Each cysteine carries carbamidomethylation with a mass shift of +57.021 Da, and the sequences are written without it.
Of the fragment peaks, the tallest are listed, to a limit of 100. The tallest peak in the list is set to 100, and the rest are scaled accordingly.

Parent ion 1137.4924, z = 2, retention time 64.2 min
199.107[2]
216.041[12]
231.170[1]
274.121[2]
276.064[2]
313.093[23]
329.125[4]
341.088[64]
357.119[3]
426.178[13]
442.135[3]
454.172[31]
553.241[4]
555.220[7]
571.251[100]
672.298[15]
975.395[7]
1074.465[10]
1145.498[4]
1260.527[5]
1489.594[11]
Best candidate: TPAECLLY(ph)PLPPS(ph)ADDNLK
Match probability: 60%
Measured neutral mass: 2272.970 Da
What each peak is: y12 = 1489.594 | b2 = 199.107 | b6 = 672.298 | Y(ph) immonium = 216.041

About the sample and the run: Sample source (organism): Homo sapiens. Sample details: material: cancer cell line. The digesting enzyme was trypsin. The mass spectrometer was Q Exactive Plus.